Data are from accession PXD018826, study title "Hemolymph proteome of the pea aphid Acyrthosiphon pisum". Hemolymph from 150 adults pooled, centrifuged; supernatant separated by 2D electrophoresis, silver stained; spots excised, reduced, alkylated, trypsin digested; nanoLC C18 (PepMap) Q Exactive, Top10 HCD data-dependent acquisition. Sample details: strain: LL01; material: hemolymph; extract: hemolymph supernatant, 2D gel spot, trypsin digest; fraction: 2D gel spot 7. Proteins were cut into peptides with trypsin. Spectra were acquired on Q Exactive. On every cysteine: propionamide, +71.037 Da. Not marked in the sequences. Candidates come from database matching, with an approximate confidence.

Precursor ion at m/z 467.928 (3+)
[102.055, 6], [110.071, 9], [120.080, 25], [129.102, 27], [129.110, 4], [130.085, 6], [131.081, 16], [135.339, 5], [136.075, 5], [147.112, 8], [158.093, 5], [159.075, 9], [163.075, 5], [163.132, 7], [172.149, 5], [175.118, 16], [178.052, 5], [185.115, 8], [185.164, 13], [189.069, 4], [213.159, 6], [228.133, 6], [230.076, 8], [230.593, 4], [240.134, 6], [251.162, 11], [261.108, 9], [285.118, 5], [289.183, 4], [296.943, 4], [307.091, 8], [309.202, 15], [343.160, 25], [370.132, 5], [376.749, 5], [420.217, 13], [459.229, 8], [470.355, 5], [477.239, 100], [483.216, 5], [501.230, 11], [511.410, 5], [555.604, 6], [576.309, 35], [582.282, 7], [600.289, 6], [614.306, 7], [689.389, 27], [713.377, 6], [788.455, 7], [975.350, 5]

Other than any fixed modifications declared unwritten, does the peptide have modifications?
No, there is none to report.

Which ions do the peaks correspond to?
a2 at 131.08 | y1-NH3 at 158.09 | b2 at 159.08 | y1 at 175.12 | int(IV-CO) at 185.16 | int(IV) at 213.16 | int(IN) at 228.13 | int(ND) at 230.08 | int(IND) at 343.16 | y4 at 420.22 | y5-H2O at 459.23 | y5 at 477.24 | b5-H2O at 483.22 | b5 at 501.23 | y6 at 576.31 | b6 at 614.31 | y7 at 689.39 | b7 at 713.38 | y8 at 788.46

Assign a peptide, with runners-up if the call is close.
#1 SAINDIVLVGGSTR	99%

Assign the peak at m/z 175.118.
The ion y1 accounts for m/z 175.118: the last residue (R), charge 1+.

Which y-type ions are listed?
y1, y4, y5, y6, y7 and y8.

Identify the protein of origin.
Heat shock 70 kDa protein cognate 4 (A0A8R2A6W2), residues 330 to 343.

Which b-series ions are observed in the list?
b2, b5, b6 and b7.